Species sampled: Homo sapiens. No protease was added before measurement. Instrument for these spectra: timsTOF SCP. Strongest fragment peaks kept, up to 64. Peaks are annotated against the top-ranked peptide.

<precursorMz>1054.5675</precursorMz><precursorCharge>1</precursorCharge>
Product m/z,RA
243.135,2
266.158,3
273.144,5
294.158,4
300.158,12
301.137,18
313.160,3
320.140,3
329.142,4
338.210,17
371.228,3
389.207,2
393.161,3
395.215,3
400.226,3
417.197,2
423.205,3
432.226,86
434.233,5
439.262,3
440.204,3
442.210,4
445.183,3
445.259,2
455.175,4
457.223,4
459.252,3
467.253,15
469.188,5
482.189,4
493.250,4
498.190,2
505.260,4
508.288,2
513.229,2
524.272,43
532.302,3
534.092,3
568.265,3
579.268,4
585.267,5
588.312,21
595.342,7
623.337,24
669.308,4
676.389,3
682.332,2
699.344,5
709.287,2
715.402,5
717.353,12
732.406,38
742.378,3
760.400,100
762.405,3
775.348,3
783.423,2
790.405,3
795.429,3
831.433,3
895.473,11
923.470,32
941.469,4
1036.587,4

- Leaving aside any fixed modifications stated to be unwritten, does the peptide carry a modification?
  Yes, list cyclisation to pyroglutamate on the N-terminus.

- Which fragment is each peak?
  432.226 (y3), 588.312 (y5), 717.353 (y6), 338.210 (b3), 467.253 (b4), 524.272 (b5), 623.337 (b6), 760.400 (b7), 923.470 (b8), 699.344 (y6-H2O), 742.378 (b7-H2O), 439.262 (a4), 595.342 (a6), 732.406 (a7), 895.473 (a8), 243.135 (int(LE)), 294.158 (int(GVH)), 300.158 (int(LEG)), 423.205 (int(EGVH)), 457.223 (int(GVHY))

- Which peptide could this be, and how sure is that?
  {"[Gln->pyro-Glu]-QILEGVHYL": 0.99}

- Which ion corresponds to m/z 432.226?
  m/z 432.226 is identified as y3, representing the last 3 residues (HYL), charge 1+.

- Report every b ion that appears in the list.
  b3, b4, b5, b6, b7 and b8.